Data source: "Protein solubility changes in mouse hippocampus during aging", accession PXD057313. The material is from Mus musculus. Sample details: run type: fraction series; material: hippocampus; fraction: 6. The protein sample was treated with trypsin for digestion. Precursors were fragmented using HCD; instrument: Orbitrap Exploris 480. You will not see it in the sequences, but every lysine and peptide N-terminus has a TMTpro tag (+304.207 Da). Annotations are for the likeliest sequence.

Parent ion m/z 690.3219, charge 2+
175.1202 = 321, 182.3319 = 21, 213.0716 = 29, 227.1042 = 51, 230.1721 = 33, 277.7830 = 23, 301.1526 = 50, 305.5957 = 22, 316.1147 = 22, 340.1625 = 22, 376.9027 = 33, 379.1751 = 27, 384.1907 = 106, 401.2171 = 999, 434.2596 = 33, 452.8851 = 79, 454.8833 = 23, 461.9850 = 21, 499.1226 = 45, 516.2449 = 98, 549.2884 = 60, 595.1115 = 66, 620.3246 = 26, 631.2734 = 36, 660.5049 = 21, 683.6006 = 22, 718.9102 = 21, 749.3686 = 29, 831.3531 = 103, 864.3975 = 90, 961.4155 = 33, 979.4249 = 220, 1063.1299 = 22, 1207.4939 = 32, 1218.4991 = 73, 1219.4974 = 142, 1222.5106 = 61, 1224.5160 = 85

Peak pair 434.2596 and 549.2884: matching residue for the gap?
Observed difference: 115.0288. Matching residue: aspartate (D). Residue mass: 115.0269.

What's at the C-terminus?
Arginine, symbol R.

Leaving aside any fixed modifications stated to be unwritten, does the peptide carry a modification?
None.

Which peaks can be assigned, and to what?
y1 +R at 175.1202, y3 +PE at 401.2171, y4 +D at 516.2449, y5 +D at 631.2734, y7 +AE at 831.3531, b1 +E at 434.2596, b2 +D at 549.2884, b3 +A at 620.3246, b4 +E at 749.3686, b5 +D at 864.3975, b6 +D at 979.4249, y3-NH3 at 384.1907, b6-H2O at 961.4155, internal PE at 227.1042, internal DAE at 316.1147

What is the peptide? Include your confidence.
EDAEDDPER
Conf.: very high

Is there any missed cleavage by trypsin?
No missed sites.

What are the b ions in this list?
b1, b2, b3, b4, b5 and b6.

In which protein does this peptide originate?
Nuclear pore complex protein Nup107 (Nup107, Q8BH74), residues 835 to 843.

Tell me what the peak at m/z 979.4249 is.
Peak m/z 979.4249 -> b6: the first 6 residues (EDAEDD), charge 1+.